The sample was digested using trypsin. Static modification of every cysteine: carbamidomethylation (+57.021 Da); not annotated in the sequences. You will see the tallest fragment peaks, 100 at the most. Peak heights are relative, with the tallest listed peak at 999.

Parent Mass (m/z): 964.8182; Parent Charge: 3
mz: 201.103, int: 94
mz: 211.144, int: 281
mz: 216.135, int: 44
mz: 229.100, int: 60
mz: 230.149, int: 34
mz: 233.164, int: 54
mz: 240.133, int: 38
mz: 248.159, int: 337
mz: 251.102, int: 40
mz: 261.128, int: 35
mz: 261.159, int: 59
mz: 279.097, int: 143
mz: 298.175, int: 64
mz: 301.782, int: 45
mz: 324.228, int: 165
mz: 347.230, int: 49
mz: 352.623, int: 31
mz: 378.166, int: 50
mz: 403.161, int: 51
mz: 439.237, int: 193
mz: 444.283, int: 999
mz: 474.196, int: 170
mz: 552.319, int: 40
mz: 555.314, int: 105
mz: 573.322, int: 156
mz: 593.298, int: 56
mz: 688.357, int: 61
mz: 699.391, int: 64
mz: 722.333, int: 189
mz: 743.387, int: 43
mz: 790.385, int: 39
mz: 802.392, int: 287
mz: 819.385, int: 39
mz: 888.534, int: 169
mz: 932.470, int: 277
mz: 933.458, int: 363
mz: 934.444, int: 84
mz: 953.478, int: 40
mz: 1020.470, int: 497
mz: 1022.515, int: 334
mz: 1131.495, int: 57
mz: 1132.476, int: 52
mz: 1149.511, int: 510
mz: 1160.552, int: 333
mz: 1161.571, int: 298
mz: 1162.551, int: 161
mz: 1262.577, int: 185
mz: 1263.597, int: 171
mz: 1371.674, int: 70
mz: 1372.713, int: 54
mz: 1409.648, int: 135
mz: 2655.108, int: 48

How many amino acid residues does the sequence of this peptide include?
Number of residues: 25.

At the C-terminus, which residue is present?
Lysine, K.

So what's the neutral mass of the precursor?
The value is 2891.433 Da, the product of (m/z − 1.00728) and 3.

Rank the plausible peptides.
{"YDVSKEPIPMPLLFLESMNDEPVTK": "confident"}

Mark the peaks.
y2+	248.159
y3+	347.230
y4+	444.283
y5+	573.322
y6+	688.357
y7+	802.392
y9+	1020.470
y10+	1149.511
y11+	1262.577
y12+	1409.648
b2+	279.097
b3+	378.166
b5+	593.298
b6+	722.333
b7+	819.385
b8+	932.470
b10+	1160.552
y2-H2O+	230.149
y5-H2O+	555.314
y10-H2O+	1131.495
y10-NH3+	1132.476
a2+	251.102
internal PI	211.144
internal SK	216.135
internal PM	229.100
internal LF-CO	233.164
internal LF	261.159
internal PVT	298.175
internal PLL	324.228
internal PIPM	439.237
internal PMPLL	552.319
internal PMPLLF	699.391

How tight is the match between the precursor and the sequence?
Theoretical m/z = 964.8185, thus error = -0.3 ppm.

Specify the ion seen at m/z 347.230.
Ion y3+ is the peak at m/z 347.230: the last 3 residues (VTK), charge 1+.

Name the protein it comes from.
Rho1 guanine nucleotide exchange factor 3 (SMACR_05037, A0A8S9A251), residues 1196 to 1220.

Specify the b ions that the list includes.
b2, b3, b5, b6, b7, b8 and b10.